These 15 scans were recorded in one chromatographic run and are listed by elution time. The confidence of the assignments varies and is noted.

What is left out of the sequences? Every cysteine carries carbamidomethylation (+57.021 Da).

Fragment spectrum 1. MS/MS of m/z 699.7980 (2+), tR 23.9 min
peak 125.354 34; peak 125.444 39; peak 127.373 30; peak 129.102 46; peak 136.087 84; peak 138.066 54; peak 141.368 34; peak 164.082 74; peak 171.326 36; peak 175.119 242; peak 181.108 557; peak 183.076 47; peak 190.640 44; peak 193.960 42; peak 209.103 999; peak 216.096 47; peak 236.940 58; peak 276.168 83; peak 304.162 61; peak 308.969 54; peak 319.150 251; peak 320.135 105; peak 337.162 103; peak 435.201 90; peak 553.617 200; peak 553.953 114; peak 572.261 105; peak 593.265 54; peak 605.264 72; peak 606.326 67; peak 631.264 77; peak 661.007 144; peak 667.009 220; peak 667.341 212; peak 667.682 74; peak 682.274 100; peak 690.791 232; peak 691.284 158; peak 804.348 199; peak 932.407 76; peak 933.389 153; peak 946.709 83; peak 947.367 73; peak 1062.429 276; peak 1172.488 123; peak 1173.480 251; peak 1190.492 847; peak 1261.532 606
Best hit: HAQEEMTHMQ[Deamidated]R
Probability correct: 99%
Competing matches: none found
Intensity explained: 68%
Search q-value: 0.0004
Annotated peaks:
ion	m/z
b2	209.10
y9	1190.49
y10	1261.53
a2	181.11
y8	1062.43
b3-18	319.15
y1	175.12
prec-18^2	690.79
y6	804.35
prec-17^2	691.28
y7	933.39
y9-18	1172.49
y4	572.26
b3-17	320.14
b3	337.16
y3	435.20
y10^2	631.26
b8-17	947.37
y2	304.16

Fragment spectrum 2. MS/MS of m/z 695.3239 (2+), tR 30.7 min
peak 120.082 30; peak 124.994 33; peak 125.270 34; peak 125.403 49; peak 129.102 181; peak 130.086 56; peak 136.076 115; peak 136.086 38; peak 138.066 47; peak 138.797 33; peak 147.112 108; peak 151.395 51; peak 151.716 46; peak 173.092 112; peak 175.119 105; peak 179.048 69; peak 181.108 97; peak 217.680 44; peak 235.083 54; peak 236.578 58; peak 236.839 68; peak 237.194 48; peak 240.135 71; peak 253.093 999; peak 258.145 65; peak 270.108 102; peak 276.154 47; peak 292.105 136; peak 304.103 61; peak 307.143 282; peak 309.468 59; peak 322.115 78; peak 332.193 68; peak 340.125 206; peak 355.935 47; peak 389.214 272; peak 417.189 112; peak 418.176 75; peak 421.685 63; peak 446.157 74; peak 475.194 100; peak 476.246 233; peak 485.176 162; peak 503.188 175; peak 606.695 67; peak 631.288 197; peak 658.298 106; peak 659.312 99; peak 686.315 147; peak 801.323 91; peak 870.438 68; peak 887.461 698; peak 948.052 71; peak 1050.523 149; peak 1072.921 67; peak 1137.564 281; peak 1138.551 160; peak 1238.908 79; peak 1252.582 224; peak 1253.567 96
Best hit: HDSYP[Oxidation]ANLSGGQK
Probability correct: 70%
Competing matches: none of these, probability 30%
Annotated peaks:
ion	m/z
b2	253.09
y9	887.46
y11	1137.56
y4	389.21
y5	476.25
y12	1252.58
b3	340.13
y1-18	129.10
b4	503.19
b4-18	485.18
y10	1050.52
prec-18^2	686.32
imm Y	136.08
y1	147.11
a4	475.19
b7	801.32
b3-18	322.12
y3	332.19
y9-17	870.44
y2-17	258.15
y1-17	130.09
b2-18	235.08

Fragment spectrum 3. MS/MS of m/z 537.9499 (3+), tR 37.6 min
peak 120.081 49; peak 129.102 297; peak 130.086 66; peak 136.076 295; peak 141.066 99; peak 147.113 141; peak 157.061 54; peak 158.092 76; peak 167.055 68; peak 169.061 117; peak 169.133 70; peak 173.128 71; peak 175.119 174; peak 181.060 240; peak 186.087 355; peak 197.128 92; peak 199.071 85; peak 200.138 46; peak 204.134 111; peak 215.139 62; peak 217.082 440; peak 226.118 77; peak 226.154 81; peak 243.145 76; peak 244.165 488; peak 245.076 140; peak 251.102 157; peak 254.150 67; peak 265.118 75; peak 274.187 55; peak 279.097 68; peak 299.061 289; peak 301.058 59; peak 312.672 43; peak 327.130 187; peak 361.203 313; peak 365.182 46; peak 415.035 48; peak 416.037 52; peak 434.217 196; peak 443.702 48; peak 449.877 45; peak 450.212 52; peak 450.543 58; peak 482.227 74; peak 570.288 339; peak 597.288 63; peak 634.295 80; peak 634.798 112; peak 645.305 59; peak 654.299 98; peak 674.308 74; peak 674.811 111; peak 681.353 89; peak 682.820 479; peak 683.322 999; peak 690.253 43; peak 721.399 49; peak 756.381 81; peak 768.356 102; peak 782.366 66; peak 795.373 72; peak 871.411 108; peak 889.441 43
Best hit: ANITVNKN[Deamidated]SVPNDPK
Probability correct: 80%
Competing matches: ANITVN[Deamidated]KNSVPNDPK, probability 10%
The peaks do not settle the modification site.
Annotated peaks (best match):
ion	m/z
y2	244.17
b2	186.09
y5	570.29
y1-18	129.10
y1	147.11
b2-17	169.06
y8	871.41
y7	756.38
y2-18	226.15
a2	158.09
y1-17	130.09

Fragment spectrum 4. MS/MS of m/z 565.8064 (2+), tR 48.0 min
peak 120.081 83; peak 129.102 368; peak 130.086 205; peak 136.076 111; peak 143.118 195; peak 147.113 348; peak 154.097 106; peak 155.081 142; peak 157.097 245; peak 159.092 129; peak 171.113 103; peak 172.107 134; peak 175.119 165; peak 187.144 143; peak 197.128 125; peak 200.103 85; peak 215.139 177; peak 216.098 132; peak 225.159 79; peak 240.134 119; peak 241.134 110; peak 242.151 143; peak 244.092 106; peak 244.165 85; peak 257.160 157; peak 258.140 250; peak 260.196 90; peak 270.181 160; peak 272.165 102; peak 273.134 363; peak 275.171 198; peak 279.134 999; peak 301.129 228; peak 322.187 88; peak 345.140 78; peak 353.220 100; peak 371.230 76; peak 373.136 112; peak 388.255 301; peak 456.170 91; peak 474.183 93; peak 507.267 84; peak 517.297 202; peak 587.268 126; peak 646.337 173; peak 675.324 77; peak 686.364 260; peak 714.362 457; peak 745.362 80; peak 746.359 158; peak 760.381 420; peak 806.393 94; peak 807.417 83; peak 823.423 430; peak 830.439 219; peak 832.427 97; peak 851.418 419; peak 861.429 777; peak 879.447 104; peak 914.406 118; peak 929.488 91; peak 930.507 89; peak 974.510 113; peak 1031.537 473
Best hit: not identified

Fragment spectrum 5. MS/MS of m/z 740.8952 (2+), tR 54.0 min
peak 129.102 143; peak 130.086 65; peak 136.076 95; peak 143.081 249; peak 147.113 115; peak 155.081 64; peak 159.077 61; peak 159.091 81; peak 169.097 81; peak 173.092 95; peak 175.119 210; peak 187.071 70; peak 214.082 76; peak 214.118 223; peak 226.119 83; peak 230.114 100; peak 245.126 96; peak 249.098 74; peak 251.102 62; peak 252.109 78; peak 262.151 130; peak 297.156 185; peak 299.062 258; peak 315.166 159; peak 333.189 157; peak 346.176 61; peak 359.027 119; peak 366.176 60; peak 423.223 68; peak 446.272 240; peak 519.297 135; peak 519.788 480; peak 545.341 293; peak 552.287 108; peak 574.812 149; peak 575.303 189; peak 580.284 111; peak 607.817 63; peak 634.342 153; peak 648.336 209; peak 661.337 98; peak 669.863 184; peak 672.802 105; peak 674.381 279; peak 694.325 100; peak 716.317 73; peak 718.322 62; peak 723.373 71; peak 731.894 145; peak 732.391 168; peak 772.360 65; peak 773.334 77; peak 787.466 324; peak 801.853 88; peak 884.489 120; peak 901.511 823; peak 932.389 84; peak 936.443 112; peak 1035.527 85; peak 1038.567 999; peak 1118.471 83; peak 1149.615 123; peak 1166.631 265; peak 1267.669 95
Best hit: unknown

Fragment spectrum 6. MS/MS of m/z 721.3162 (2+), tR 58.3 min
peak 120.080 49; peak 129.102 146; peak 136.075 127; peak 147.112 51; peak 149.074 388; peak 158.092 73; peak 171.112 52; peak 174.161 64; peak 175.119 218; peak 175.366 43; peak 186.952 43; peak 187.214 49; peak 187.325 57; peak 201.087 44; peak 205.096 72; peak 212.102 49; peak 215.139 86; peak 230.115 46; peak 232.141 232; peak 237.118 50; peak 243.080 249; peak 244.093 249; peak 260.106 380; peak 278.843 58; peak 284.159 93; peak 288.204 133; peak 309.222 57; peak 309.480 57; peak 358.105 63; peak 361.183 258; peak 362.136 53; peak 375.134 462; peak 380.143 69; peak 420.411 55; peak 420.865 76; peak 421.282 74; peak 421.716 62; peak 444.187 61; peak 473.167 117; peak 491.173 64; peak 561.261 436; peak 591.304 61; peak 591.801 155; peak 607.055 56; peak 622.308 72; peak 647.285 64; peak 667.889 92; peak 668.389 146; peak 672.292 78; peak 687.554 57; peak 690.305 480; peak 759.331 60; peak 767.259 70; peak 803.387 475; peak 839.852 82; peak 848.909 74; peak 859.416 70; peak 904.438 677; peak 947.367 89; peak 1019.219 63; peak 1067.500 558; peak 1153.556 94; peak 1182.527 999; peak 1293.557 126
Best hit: MQDYTLEGE[Methyl]EGR
Probability correct: 85%
Competing matches: none of these, probability 15%
Intensity explained: 66%
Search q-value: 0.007
Annotated peaks:
ion	m/z
y10	1182.53
y8	904.44
y9	1067.50
y6	690.31
y7	803.39
b3	375.13
y5	561.26
b2	260.11
y3	361.18
internal QD	244.09
b2-17	243.08
y2	232.14
y1	175.12
imm Y	136.08
y11-17	1293.56
internal TL	215.14
y6-18	672.29
y1-17	158.09
internal DYT	380.14
y11-17^2	647.29
b3-17	358.11
internal DYT-18	362.14
internal GE[Methyl]	201.09

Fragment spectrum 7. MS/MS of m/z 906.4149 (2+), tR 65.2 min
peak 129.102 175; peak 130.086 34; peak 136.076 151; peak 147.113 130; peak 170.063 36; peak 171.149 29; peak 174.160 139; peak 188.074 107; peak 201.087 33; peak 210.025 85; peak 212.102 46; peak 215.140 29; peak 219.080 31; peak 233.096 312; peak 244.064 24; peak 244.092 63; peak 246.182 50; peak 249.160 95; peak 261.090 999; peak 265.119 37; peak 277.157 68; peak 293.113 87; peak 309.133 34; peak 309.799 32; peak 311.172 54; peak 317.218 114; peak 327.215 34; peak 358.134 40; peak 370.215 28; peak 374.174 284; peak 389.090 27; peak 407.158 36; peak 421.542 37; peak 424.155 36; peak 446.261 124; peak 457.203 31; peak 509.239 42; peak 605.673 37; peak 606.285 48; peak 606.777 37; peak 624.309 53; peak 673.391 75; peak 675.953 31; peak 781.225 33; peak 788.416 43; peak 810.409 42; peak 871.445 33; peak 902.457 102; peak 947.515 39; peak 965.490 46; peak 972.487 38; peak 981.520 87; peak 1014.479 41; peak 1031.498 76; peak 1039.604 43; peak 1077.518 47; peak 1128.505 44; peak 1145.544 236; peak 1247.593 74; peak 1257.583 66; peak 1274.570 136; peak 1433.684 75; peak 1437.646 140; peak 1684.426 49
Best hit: MEIYENENDQVDAIK with an M+1 precursor
Probability correct: 99%
Competing matches: none found
Intensity explained: 62%
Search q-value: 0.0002
Annotated peaks:
ion	m/z
b2	261.09
a2	233.10
b3	374.17
y10	1145.54
y1-18	129.10
imm Y	136.08
y12	1437.65
y1	147.11
y4	446.26
y8	902.46
internal IY-28	249.16
internal YE	293.11
y9	1031.50
y6	673.39
internal IY	277.16
internal EN	244.09
y7	788.42
y9-17	1014.48
internal NEN	358.13
internal YE-28	265.12
internal YEN	407.16
y1-17	130.09
internal NDQV	457.20

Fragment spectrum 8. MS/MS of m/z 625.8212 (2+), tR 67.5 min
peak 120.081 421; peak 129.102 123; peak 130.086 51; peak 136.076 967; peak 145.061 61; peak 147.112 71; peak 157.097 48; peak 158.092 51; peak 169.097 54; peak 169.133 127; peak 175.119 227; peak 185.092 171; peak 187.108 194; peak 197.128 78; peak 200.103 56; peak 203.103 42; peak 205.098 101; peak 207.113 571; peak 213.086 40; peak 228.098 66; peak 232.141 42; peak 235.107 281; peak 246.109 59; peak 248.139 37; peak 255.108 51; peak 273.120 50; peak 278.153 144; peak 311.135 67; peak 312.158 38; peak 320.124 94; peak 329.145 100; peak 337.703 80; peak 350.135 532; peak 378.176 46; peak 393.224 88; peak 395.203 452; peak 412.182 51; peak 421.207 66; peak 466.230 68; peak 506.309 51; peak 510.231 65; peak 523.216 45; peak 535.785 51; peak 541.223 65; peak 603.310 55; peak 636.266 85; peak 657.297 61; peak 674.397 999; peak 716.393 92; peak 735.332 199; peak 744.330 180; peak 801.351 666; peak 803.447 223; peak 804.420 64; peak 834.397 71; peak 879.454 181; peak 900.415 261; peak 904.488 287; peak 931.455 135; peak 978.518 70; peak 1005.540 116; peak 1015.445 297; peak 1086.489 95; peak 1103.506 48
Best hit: GSQVYIEGQ[Deamidated]LR
Probability correct: 85%
Competing matches: none of these, probability 15%
Intensity explained: 18%
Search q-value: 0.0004
Annotated peaks:
ion	m/z
imm Y	136.08
y1	175.12
y7	879.45
y6	716.39
b8	834.40
y8	978.52
b2	145.06
y5	603.31
b3-18	255.11
y1-17	158.09
b3	273.12

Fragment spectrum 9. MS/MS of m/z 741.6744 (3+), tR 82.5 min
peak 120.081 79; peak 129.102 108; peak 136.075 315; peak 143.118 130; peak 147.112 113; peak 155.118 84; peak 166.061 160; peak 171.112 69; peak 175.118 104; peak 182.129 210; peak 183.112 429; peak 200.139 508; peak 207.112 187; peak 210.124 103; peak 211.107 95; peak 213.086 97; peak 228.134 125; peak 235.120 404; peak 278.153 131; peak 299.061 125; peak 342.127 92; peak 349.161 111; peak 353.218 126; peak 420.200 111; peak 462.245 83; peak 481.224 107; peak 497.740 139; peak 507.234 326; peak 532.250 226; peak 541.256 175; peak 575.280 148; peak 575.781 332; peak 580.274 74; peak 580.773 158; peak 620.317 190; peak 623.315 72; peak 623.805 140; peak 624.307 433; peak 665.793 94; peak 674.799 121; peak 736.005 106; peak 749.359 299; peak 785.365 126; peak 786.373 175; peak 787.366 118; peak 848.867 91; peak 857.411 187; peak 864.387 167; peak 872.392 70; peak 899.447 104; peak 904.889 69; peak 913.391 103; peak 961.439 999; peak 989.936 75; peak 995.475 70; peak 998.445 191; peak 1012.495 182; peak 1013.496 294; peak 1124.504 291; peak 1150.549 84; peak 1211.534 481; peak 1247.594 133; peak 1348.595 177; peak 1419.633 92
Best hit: unassigned

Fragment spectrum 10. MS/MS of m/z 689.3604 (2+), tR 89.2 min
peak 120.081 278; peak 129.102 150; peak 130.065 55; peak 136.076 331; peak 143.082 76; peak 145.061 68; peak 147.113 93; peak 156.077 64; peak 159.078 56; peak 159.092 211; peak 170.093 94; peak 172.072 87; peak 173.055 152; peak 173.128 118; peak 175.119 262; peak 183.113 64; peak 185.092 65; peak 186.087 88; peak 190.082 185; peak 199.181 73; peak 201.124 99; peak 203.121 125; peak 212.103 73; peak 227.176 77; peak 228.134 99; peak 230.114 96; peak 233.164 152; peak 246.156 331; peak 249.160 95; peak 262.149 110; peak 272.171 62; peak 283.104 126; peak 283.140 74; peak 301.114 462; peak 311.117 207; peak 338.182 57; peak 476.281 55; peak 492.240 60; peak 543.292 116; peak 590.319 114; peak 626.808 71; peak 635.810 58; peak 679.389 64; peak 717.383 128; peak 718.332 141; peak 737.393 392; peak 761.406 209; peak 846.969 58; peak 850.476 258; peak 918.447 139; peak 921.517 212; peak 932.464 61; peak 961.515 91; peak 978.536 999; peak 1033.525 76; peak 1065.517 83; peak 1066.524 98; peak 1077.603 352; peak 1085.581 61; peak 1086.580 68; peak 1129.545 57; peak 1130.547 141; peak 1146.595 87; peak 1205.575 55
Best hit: N[Deamidated]GQVGAIFNTVTR
Probability correct: 90%
Competing matches: NGQ[Deamidated]VGAIFNTVTR, probability 5%
The peaks do not settle the modification site.
Intensity explained: 47%
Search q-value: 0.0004
Annotated peaks (best match):
ion	m/z
y9	978.54
b3	301.11
y6	737.39
y10	1077.60
imm F	120.08
y1	175.12
y7	850.48
y8	921.52
b2	173.06
b3-18	283.10
internal TV-28	173.13
y5	590.32
internal TV	201.12
internal QV	228.13
y9-17	961.52
internal GQ	186.09
a2	145.06
internal TV-18	183.11
y4	476.28

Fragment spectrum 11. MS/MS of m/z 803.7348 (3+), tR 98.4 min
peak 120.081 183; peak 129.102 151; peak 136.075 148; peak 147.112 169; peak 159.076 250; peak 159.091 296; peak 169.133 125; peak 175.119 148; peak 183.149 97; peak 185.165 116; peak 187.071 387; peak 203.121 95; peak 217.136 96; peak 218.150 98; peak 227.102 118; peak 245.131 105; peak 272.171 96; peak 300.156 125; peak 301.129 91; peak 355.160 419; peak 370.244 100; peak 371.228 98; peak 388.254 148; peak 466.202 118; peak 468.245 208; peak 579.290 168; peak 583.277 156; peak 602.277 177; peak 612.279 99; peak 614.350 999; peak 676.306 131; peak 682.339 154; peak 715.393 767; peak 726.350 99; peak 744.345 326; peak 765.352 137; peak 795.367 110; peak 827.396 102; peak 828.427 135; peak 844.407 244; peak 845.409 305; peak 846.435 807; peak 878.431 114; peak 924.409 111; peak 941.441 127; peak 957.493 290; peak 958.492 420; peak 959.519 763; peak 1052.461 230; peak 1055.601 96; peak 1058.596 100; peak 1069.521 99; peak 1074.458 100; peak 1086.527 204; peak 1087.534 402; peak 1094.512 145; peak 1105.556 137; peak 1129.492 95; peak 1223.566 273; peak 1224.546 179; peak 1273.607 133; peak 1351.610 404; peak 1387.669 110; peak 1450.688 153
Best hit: DALNN[Deamidated]VHITDEQVLMTPEQLK
Probability correct: 50%
Competing matches: DALN[Deamidated]NVHITDEQVLMTPEQLK, probability 50%
The peaks do not settle the modification site.
Annotated peaks (best match):
ion	m/z
y5	614.35
y7	846.44
y6	715.39
y8	959.52
internal PEQ	355.16
b12	1351.61
b2	187.07
b11	1223.57
a2	159.08
internal PEQL	468.25
y1	147.11
b13	1450.69
y1-18	129.10
y3	388.25
b10	1094.51
b7	765.35
y7-18	828.43
b12^2	676.31
b3	300.16
internal PE	227.10
internal NN[Deamidated]VH	466.20
b8	878.43
internal LM	245.13
y9	1058.60
y3-18	370.24
b11^2	612.28
y3-17	371.23
internal LM-28	217.14

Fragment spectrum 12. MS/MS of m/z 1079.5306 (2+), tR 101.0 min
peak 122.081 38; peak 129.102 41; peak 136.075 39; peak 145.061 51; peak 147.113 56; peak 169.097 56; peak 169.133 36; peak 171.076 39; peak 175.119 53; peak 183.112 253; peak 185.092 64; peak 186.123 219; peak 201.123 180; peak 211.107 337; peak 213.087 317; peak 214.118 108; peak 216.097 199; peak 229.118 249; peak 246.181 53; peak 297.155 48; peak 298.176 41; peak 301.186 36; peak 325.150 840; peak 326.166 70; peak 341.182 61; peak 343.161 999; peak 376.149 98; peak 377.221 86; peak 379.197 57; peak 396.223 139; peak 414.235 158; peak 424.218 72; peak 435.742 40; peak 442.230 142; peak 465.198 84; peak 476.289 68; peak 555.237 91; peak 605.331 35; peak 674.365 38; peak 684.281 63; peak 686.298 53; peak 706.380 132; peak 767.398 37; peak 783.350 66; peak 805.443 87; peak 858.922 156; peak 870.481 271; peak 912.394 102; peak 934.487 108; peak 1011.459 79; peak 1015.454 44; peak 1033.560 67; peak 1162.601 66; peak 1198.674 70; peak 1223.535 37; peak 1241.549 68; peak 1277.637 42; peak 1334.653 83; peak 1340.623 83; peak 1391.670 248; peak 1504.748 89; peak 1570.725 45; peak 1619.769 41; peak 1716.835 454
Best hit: no peptide assigned

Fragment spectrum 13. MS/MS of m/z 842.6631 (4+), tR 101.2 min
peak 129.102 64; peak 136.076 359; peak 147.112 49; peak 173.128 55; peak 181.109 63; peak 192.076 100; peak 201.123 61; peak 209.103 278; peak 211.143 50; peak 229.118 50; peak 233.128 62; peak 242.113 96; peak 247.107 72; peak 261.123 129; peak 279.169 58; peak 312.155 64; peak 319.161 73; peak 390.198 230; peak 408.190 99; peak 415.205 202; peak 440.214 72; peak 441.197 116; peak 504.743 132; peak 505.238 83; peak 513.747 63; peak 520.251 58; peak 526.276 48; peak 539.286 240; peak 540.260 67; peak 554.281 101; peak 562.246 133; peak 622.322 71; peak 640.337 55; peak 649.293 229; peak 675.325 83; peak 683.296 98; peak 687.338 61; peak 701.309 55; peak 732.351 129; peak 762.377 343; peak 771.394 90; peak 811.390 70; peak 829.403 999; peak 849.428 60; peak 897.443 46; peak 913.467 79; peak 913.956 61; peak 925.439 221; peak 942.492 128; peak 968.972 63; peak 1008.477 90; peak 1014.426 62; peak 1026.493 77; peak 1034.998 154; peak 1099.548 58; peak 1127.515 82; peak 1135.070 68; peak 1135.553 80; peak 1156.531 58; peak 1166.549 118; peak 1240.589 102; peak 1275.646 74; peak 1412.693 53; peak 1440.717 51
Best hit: AHPDVELYTASIDKGLN[Deamidated]EHGYIIPGLGDAGDK with an M+1 precursor
Probability correct: 75%
Competing matches: AHPDVELYTASIDKGLNEHGYIIPGLGDAGDK with an M+2 precursor, probability 10%
Either deamidation, or the instrument picked a heavier isotope.
Annotated peaks (best match):
ion	m/z
y9	829.40
imm Y	136.08
b7	762.38
b2	209.10
y4	390.20
b6	649.29
b8	925.44
y9^2	415.21
y6	562.25
b9-18^2	504.74
y8	732.35
y10	942.49
b11-18	1166.55
internal PDVE	441.20
internal PDVEL	554.28
b9-18	1008.48
y7	675.33
y22^2	1135.55
b9	1026.49
y13	1275.65
y3	319.16
internal PGLGD	440.21
y9-18	811.39
b10-18^2	540.26
internal PDV	312.16
y1-18	129.10
a2	181.11
b18-18^2	968.97
b9^2	513.75
y18^2	913.96
internal SI	201.12
b21^2	1156.53
b5	520.25
internal SI-28	173.13
internal VE	229.12
internal IP	211.14
y1	147.11
a8	897.44

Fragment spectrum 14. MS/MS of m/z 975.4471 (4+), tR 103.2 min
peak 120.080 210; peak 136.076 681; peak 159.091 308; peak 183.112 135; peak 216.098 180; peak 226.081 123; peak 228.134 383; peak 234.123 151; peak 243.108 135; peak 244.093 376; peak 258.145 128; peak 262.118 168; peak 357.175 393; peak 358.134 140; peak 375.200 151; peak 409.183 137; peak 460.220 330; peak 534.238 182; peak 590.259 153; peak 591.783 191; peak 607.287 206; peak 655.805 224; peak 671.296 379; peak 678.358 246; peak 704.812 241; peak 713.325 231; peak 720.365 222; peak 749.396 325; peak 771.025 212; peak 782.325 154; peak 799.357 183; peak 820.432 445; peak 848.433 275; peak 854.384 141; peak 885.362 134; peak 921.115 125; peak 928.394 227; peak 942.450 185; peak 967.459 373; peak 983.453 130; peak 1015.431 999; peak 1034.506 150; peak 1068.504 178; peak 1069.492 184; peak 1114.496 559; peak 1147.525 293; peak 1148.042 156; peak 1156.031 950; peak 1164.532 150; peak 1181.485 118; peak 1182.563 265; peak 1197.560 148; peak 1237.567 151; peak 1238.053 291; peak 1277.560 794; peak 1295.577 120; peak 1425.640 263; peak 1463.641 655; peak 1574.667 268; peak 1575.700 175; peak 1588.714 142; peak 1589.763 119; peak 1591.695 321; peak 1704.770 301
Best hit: no confident match

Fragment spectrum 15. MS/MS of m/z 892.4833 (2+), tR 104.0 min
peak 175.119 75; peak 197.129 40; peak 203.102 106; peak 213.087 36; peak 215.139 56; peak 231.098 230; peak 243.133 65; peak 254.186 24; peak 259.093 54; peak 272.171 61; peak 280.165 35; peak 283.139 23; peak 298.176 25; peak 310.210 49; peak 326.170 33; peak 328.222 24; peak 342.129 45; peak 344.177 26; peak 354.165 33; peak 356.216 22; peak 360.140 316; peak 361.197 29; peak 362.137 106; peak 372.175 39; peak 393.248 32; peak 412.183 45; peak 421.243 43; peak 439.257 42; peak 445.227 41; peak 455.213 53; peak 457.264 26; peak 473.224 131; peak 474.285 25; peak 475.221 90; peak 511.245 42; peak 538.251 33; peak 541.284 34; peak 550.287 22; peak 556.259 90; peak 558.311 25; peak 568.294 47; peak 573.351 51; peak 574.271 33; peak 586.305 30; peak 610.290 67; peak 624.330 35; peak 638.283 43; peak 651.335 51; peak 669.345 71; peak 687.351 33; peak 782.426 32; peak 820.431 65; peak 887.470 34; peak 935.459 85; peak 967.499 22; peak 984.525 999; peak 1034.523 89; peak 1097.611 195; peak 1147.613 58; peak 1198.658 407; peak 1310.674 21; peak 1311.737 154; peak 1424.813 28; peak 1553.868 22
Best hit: not identified

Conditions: Proteolysis was carried out with trypsin. How were the spectra acquired? On Q Exactive, using HCD.